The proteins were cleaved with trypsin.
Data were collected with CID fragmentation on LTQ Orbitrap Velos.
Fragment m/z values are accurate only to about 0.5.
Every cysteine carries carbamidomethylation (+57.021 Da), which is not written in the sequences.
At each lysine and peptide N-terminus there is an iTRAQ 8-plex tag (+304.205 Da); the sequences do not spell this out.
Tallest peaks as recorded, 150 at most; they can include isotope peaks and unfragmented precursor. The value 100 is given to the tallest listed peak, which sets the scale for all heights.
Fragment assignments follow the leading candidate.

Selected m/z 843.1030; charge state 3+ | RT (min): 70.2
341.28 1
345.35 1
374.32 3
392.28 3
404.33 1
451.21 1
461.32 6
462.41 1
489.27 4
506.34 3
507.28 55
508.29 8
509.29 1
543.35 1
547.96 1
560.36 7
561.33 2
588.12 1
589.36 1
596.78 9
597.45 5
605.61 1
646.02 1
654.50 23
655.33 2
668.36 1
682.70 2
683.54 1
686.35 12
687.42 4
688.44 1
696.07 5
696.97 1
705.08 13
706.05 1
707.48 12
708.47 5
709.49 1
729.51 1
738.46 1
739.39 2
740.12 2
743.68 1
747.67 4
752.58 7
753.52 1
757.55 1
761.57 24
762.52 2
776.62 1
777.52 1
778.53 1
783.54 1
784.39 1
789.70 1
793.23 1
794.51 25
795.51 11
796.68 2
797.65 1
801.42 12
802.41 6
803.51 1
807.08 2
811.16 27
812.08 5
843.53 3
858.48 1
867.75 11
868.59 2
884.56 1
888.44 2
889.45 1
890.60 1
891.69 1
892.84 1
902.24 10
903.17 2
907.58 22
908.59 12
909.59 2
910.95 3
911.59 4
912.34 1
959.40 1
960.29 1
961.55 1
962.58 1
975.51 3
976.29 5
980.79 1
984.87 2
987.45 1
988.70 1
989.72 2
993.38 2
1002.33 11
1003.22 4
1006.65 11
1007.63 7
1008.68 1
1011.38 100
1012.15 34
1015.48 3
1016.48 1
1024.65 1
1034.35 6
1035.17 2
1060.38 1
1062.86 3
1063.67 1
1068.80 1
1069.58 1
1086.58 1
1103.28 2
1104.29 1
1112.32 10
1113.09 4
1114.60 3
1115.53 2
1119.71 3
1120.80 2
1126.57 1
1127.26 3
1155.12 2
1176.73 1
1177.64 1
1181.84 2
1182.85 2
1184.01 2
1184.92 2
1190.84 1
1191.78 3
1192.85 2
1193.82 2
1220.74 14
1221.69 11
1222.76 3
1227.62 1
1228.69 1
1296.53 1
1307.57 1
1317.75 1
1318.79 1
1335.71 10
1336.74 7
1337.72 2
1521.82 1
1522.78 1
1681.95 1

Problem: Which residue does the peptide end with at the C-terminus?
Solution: It is arginine (R).

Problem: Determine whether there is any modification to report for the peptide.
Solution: No, none to report.

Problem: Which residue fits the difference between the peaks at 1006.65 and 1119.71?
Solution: The two peaks differ by 113.06; this matches leucine or isoleucine (L/I), residue mass 113.08.

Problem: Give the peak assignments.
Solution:
m/z 461.32: y4
m/z 707.48: y6 +FV
m/z 794.51: y7 +S
m/z 907.58: y8 +L
m/z 1006.65: y9 +V
m/z 1119.71: y10 +L
m/z 1220.74: y11 +T
m/z 1335.71: y12 +D
m/z 1011.38: y18++
m/z 392.28: b1 +S
m/z 507.28: b2 +D
m/z 596.78: b8++
m/z 654.50: b9++ +D
m/z 705.08: b10++ +T
m/z 761.57: b11++ +L
m/z 811.16: b12++ +V
m/z 867.75: b13++ +L
m/z 1034.35: b16++ +SFV
m/z 1002.33: y18-H2O++
m/z 902.24: b14-H2O++
m/z 975.51: b15-H2O++
m/z 462.41: y4 13C
m/z 508.29: b2 13C
m/z 708.47: y6 13C
m/z 795.51: y7 13C
m/z 908.59: y8 13C
m/z 1007.63: y9 13C
m/z 1120.80: y10 13C
m/z 1221.69: y11 13C
m/z 1336.74: y12 13C

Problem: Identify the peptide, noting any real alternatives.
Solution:
1) SDPSRETDDTLVLSFVGQTR - almost certain

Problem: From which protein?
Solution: Damage-specific DNA binding protein 1 (Ddb1, A0ABK0LHY0, Rattus norvegicus), residues 427 to 446.

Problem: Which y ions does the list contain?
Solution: y4, y6, y7, y8, y9, y10, y11, y12 and y18.

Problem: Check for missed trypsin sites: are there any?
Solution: Total missed: 1 (after R5).